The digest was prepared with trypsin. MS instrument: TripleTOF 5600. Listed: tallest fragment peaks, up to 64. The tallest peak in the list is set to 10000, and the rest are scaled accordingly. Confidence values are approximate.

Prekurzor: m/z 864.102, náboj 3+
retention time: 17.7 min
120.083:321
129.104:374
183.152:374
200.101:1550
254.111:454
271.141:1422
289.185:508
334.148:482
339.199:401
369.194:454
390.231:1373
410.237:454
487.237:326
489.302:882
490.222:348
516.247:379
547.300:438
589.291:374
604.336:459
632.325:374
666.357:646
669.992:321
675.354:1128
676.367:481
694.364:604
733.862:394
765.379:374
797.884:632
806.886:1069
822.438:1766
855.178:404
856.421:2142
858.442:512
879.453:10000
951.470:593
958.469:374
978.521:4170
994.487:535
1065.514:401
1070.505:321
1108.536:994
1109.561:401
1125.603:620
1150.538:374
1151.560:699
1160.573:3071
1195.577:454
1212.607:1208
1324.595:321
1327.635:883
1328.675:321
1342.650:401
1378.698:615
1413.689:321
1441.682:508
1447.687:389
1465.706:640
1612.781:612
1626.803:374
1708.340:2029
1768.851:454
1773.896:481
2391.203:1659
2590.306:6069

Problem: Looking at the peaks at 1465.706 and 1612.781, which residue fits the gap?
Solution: They sit 147.075 apart, and that matches phenylalanine (F) (residue mass 147.068).

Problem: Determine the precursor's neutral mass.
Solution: The expression (m/z − 1.00728) × 3 evaluates to 2589.284 Da.

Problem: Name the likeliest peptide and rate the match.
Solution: AQAPIQAHFGELDSFVGFADVTAAK
Probability: 0.99

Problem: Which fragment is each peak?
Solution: y9 = 879.453; y10 = 978.521; y22 2+ = 1160.573; b16 2+ = 856.421; y8 = 822.438; y23 = 2391.203; b2 = 200.101; b3 = 271.141; y4 = 390.231; y12 = 1212.607; b15 2+ = 806.886; y13 = 1327.635; y5 = 489.302; b22 2+ = 1151.560; b14 = 1465.706; b15-H2O 2+ = 797.884; y11 = 1125.603; b13 = 1378.698; b15 = 1612.781; int. PIQAHF = 694.364; parent-NH3 3+ = 858.442; y3 = 289.185; y17 = 1773.896; y6 = 604.336; b3-NH3 = 254.111; int. QAPI = 410.237; y12-NH3 = 1195.577; b17 = 1768.851; int. PIQAH = 547.300; int. PIQ = 339.199; b14-H2O = 1447.687; b12 2+ = 632.325; b18 2+ = 958.469; y16 = 1626.803; imm. F = 120.083

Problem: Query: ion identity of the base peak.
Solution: That peak, m/z 879.453, is y9: the last 9 residues (GFADVTAAK), charge 1+.

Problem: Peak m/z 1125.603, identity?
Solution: The signal at m/z 1125.603 is annotated y11: the last 11 residues (FVGFADVTAAK), charge 1+.

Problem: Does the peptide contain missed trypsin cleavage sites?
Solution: None.